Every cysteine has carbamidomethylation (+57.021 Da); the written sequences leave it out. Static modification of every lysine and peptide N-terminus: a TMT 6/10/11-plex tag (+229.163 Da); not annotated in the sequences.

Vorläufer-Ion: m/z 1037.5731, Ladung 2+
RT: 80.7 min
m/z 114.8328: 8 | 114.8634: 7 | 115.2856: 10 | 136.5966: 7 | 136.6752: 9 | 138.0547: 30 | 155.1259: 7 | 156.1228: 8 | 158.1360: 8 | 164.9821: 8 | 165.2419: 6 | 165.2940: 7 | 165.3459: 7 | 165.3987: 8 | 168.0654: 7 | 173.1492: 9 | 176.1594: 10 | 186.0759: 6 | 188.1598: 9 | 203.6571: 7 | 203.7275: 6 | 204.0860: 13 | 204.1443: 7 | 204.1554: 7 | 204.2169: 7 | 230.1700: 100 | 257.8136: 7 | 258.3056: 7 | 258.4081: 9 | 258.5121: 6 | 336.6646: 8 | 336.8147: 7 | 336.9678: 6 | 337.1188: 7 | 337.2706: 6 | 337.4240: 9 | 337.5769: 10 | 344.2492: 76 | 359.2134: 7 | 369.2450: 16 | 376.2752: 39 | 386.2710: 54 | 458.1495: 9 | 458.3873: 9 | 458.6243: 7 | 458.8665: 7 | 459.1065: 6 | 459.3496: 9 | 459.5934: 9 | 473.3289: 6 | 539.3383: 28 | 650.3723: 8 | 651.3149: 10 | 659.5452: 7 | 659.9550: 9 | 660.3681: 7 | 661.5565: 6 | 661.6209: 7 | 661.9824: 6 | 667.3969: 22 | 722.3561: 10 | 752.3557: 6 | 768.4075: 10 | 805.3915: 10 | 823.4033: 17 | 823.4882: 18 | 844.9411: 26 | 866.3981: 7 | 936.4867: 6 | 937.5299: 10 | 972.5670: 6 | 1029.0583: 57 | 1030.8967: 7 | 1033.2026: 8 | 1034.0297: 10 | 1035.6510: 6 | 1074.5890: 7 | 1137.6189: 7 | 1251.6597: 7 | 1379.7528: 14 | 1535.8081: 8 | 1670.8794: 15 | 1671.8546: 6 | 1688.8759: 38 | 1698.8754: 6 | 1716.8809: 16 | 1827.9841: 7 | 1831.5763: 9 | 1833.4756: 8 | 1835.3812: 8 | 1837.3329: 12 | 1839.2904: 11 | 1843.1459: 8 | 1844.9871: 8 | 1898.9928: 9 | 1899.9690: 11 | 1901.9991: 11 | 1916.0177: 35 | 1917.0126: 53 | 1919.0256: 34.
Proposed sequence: RPPLCFHNGVQYK - 99%
Modifications: only the fixed ones
Elemental formula: C89[13C]8H150N24[15N]2O22S
Monoisotopic mass: 2073.1348 Da
Error: -1.5 ppm
Share of listed intensity explained: 36%
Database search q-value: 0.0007
Residues whose order the peaks leave open: P2-F6, G9-V10
Fragment assignments: [(376.2752, "y1"), (539.3383, "y2"), (667.3969, "y3"), (823.4882, "y5"), (937.5299, "y6"), (1074.5890, "y7"), (1688.8759, "y12"), (844.9411, "y12++"), (386.2710, "b1"), (1137.6189, "b7"), (1251.6597, "b8"), (1535.8081, "b11"), (768.4075, "b11++"), (1698.8754, "b12"), (650.3723, "y3-NH3"), (1671.8546, "y12-NH3"), (1670.8794, "a12"), (1029.0583, "p-NH3++"), (752.3557, "internal PPLCFH"), (230.1700, "whole tag")]

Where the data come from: The sample material stems from Mus musculus. Recorded for this sample: material: primary lung fibroblasts; tmt channels: control, hypoosmotic, hyperosmotic, low temperature, high temperature (duplicates) mixed in one run. Digest: trypsin. Instrument = Q Exactive; fragmentation = HCD.